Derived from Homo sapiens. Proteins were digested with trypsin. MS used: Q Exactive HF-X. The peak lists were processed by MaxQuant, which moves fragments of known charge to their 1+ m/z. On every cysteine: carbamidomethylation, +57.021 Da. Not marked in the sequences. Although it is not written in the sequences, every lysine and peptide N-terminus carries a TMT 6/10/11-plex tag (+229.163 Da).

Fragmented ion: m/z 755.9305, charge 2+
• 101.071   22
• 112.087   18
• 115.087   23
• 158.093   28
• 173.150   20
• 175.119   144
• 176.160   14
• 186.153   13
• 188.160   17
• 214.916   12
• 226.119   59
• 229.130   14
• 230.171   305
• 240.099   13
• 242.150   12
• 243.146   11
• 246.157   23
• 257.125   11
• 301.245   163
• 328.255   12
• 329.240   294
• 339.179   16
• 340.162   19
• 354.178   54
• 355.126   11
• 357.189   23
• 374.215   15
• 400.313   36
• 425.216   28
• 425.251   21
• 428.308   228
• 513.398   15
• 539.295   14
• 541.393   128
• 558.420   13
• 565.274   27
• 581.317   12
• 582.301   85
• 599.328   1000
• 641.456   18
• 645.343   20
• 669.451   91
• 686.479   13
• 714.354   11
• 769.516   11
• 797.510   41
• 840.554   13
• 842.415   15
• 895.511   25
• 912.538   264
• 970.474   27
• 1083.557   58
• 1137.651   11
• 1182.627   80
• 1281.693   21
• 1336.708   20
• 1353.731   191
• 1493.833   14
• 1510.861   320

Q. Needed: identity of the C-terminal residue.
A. Arginine, symbol R.

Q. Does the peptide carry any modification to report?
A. No, none.

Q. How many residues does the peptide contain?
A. A total of 11 residues.

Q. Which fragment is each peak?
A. y1 at 175.119, y2 at 246.157, y3 at 374.215, y5 at 599.328, y6 at 714.354, y7 at 842.415, y8 at 970.474, y9 at 1083.557, y10 at 1182.627, b1 at 329.240, b2 at 428.308, b3 at 541.393, b4 at 669.451, b5 at 797.510, b6 at 912.538, b8 at 1137.651, y1-NH3 at 158.093, y2-NH3 at 229.130, y3-NH3 at 357.189, y5-NH3 at 582.301, b6-NH3 at 895.511, a1 at 301.245, a2 at 400.313, a3 at 513.398, a4 at 641.456, a5 at 769.516, precursor at 1510.861, internal PQ at 226.119, internal LQ at 242.150, internal QQ at 257.125, internal PQQ at 354.178, internal PQQA at 425.216, imm(Q) at 101.071, imm(R-NH3) at 112.087, whole tag at 230.171

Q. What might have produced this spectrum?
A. VVLQQDPQQAR
ID confidence: 0.99
Runners-up: n/a